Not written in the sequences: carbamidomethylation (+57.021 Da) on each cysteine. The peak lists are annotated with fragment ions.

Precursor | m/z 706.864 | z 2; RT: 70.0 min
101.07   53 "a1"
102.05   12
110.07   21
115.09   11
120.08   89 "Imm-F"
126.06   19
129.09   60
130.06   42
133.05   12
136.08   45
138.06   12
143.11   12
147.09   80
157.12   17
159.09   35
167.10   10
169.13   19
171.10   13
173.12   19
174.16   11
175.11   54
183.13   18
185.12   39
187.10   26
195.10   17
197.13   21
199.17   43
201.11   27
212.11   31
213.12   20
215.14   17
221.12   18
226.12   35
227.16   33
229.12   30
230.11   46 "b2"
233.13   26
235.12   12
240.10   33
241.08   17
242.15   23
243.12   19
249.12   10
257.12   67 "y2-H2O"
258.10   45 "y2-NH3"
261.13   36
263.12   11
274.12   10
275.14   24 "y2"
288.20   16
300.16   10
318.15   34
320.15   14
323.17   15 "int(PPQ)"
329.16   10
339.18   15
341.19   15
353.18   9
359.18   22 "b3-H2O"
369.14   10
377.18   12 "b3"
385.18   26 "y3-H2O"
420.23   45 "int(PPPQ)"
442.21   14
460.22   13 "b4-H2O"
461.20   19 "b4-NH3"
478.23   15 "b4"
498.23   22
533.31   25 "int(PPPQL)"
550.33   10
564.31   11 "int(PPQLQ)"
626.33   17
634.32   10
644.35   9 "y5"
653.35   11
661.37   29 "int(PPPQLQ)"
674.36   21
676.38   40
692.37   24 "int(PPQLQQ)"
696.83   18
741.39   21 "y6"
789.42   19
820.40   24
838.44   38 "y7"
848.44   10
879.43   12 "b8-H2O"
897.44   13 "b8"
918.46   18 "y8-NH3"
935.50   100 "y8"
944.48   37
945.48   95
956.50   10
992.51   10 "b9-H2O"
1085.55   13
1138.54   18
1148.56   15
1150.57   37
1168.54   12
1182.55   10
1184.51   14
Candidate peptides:
  QTFTPPPQLQQQ 0.99
PTMs: none | Calculated mass: 1411.7096 Da | Bonds covered: 8 of 11 | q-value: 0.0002 | From protein: Small proline-rich protein 3 (SPRR3, Q9UBC9) | Location: 8-19 | Organism: Homo sapiens | Neutral mass: 1411.713 Da | Specificity: one end was not made by the enzyme | Residues the ladder does not order: Q1-T2, L9-Q10

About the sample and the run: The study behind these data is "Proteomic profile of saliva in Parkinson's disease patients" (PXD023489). Taxon: Homo sapiens. Recorded for this sample: material: saliva. Protease for the digest: trypsin. Instrument for these spectra: Q Exactive.